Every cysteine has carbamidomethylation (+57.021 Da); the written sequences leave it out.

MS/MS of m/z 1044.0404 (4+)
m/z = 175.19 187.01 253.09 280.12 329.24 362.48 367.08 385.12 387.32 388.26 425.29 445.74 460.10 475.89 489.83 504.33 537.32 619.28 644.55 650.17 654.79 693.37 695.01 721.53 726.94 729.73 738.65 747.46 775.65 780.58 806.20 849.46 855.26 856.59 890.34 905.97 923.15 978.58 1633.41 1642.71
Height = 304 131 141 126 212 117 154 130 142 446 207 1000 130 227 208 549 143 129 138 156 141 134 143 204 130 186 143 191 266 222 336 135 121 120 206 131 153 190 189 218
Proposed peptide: IRGPLLAQEMPTVSVLEYALPQRPPQGPEDDRDLSER
Assignment confidence: 0.90
Elemental formula: C181H294N52O59S; Theoretical neutral mass: 4172.1324 Da; Error: +0.0 ppm; Matched intensity: 63%; Bonds covered: 14 of 36; Neutral mass: 4172.132 Da
Marked peaks:
y7^2 445.74
y4 504.33
y6^2 388.26
y14^2 806.20
y1 175.19
y20^3 780.58
b30^2 1642.71
b9^2 489.83
b8^2 425.29
y7 890.34
b7 721.53
b14^2 747.46
b9 978.58
b30-18^2 1633.41
y24^3 923.15
b5 537.32
b12^2 654.79
b8 849.46
y5 619.28
b23^3 or y22-18^3 855.26

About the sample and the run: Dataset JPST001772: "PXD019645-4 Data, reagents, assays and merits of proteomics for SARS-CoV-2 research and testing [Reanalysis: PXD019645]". Digestion of the proteins employed trypsin. The peptides were measured on Orbitrap Fusion Lumos. MS2 resolution: low (0.5 m/z tolerance).